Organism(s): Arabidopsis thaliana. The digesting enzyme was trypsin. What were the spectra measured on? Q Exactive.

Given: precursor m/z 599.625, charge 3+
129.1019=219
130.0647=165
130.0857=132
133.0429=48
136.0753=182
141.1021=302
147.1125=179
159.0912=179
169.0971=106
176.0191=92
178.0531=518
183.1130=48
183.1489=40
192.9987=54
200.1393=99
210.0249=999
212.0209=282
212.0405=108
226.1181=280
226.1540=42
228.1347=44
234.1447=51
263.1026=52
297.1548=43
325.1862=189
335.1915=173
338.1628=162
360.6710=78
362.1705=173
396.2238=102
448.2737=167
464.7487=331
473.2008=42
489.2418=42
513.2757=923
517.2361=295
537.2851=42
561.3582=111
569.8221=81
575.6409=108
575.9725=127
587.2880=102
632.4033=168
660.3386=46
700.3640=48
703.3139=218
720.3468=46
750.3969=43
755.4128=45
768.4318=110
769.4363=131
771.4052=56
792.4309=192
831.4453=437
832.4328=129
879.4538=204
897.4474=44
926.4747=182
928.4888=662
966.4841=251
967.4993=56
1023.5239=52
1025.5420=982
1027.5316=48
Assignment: SGRSEWQSSC(cam)AILTSK
Conf.: almost certain
Not ruled out: none in contention
Formula: C74H121N23O27S | Monoisotopic mass: 1795.8523 Da | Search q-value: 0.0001 | Protein match: Arogenate dehydratase/prephenate dehydratase 6, chloroplastic (ADT6, Q9SGD6)
Fragment assignments: y_1 (147.1125), y_2 (234.1447), y_3 (335.1915), y_4 (448.2737), y_5 (561.3582), y_6 (632.4033), y_7 (792.4309), y_8 (879.4538), y_9 (966.4841), b_5 (517.2361), b_6 (703.3139), y_1-H2O (129.1019), y_1-NH3 (130.0857), a_5 (489.2418), Imm-C(cam) (133.0429), Imm-W (159.0912)
Likely also present: APQVYTIPPPKEQMAK (3+), giving b_2 (169.0971), b_3 (297.1548), b_4 (396.2238), y_8 (928.4888), y_9 (1025.5420)